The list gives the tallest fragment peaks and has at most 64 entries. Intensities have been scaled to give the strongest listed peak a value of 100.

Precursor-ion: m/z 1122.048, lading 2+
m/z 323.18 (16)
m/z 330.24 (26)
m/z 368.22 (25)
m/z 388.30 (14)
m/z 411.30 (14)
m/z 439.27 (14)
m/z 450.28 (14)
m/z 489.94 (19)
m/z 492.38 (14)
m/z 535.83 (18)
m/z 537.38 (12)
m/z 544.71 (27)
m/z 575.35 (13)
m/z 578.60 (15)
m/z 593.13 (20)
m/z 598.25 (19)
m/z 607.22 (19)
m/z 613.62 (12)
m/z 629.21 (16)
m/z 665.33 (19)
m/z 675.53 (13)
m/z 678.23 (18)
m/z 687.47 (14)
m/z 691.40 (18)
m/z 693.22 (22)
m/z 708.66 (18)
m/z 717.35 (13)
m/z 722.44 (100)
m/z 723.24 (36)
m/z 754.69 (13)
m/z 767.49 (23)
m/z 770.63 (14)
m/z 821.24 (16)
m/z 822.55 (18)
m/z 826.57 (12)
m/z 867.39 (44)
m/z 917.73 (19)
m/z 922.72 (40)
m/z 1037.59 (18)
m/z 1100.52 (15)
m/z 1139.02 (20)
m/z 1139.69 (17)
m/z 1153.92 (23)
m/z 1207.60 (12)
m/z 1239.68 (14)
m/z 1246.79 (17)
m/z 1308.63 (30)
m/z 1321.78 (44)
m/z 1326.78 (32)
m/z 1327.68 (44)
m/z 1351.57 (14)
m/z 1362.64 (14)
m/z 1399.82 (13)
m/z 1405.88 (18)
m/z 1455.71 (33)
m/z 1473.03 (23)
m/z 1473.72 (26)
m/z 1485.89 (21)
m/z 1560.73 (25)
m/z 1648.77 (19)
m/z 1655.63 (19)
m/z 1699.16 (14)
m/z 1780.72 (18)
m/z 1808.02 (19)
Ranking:
1. TTNGPVSLFSTTN(deam)TVGSSGTTGR (90%)
Modifications: deamidation on N13
Share of listed intensity explained: 30%
Neutral mass: 2242.081 Da
Peak identities:
y6	578.60
y7	665.33
y8	722.44
y8+i	723.24
b8	770.63
b9	917.73
y10	922.72
y11	1037.59
y13	1239.68
b13	1321.78
y14	1326.78
b14-NH3	1405.88
y15	1473.72
b17-NH3	1648.77

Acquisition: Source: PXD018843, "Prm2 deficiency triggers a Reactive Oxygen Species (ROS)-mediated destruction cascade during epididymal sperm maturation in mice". Sample organism: Mus musculus. Peptides were generated by digestion with trypsin. Acquisition details: instrument LTQ Orbitrap Elite, fragmentation CID. Fragment masses are of low resolution, good to about 0.5 m/z.